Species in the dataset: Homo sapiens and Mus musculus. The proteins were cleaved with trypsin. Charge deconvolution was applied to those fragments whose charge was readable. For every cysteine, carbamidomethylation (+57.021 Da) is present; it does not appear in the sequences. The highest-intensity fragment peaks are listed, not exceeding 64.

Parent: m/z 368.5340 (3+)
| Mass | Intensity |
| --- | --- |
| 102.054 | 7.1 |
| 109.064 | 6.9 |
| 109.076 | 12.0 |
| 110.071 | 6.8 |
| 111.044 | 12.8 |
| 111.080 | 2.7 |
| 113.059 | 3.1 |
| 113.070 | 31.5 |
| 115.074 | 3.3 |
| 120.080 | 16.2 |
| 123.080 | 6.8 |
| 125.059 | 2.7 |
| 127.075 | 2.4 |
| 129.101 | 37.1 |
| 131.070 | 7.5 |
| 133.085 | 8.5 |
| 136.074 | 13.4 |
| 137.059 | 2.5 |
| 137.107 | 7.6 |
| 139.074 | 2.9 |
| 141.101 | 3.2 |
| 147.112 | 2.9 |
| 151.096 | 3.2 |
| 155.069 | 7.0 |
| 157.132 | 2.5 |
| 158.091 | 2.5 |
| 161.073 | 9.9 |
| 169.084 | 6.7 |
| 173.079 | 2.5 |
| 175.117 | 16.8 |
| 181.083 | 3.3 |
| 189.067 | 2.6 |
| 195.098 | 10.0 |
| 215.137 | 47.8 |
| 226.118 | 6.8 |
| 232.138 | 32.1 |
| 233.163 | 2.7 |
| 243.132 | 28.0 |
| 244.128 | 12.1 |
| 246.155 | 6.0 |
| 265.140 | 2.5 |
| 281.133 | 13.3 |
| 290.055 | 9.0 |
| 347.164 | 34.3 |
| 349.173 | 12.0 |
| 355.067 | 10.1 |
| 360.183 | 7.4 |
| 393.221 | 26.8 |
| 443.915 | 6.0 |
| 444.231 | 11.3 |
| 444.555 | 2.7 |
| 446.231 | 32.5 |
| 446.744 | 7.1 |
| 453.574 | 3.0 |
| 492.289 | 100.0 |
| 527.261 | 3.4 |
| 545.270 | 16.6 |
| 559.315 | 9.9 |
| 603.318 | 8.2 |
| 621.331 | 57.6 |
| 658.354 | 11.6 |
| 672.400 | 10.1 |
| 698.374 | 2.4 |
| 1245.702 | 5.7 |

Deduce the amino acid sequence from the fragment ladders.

The 3+ precursor ion, m/z 368.5340, has neutral mass 1102.580 Da.

y series, read from the C-terminus, starting from water plus a proton (19.018):
y1 175.117: +156.099 = R
y2 232.138: +57.021 = G
y3 347.164: +115.026 = D
y4 446.231: +99.067 = V
y5 559.315: +113.084 = L/I
y6 672.400: +113.085 = L/I
What remains between the final y ion and the whole peptide (MH+)? 431.19 = an unassigned stretch

From a start of one proton (1.007), the b ions read from the N-terminal end:
b2 189.067: +188.060 = a gap that could be G + M, or S + T
b(n) 545.270: +356.203 = an unassigned stretch
b(n) 658.354: +113.084 = L/I

b 189.067 plus y 672.400 differs from the neutral mass plus two protons by 243.13 = a gap that could be D + K, or R + S

Combined: {188.060}{243.13}LLVDGR. These steps give only the mass of each gap. I and L are not distinguished.

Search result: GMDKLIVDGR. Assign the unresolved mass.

GM accounts for the 188.060 gap (calc. 188.062).
DK accounts for the 243.13 gap (calc. 243.122).
Total: 1102.580 Da calculated, 1102.580 Da from the precursor.

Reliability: high
Fragment assignments:
m/z 175.117: y1
m/z 232.138: y2
m/z 347.164: y3
m/z 446.231: y4
m/z 559.315: y5
m/z 672.400: y6
m/z 189.067: b2
m/z 545.270: b5
m/z 658.354: b6
m/z 158.091: y1-NH3
m/z 527.261: b5-H2O
m/z 161.073: a2